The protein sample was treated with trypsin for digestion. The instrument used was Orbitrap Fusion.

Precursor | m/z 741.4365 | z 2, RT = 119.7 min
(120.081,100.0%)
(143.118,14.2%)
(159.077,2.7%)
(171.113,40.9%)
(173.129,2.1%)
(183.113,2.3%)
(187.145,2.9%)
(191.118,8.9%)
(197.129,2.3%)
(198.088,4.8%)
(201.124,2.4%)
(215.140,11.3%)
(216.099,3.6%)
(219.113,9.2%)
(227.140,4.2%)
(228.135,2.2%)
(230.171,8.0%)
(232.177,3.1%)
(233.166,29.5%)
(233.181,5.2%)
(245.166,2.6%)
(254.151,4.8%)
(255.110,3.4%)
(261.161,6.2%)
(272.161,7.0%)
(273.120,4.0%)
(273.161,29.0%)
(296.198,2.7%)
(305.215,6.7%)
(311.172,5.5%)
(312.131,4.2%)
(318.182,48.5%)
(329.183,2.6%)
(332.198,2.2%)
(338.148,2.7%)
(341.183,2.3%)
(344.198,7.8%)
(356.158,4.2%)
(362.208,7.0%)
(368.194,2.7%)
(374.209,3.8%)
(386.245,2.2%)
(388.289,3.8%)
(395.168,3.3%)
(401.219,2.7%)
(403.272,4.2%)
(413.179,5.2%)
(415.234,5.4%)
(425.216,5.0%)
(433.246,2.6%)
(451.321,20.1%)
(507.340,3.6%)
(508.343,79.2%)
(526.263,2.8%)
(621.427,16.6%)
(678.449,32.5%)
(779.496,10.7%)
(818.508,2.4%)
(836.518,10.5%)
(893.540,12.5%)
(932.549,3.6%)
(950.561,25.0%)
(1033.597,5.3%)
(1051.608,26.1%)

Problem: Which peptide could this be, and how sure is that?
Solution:
#1 VAFITGGGTGLGK(+304.21) | 99%

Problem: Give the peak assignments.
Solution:
451.32  y1
508.34  y2
621.43  y3
678.45  y4
779.50  y5
836.52  y6
893.54  y7
950.56  y8
1051.61  y9
171.11  b2
318.18  b3
818.51  y6-H2O
932.55  y8-H2O
1033.60  y9-H2O
143.12  a2
159.08  int. TG
187.15  int. IT-CO
191.12  int. AF-CO
197.13  int. IT-H2O
198.09  int. TGG-H2O
215.14  int. IT
216.10  int. TGG
219.11  int. AF
228.14  int. GLG
233.17  int. FI-CO
254.15  int. ITG-H2O
261.16  int. FI
272.16  int. ITG
273.12  int. TGGG
329.18  int. ITGG
332.20  int. AFI
344.20  int. FIT-H2O
362.21  int. FIT
433.25  int. AFIT
120.08  imm(F)
305.22  whole tag

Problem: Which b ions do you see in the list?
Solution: b2 and b3.

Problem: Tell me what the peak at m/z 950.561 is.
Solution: Identity of m/z 950.561: y8 - the last 8 residues (GGGTGLGK), charge 1+.

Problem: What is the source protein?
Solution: 2,4-dienoyl-CoA reductase [(3E)-enoyl-CoA-producing], mitochondrial (Decr1, Q9CQ62), residues 61 to 73.

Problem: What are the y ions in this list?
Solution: y1, y2, y3, y4, y5, y6, y7, y8 and y9.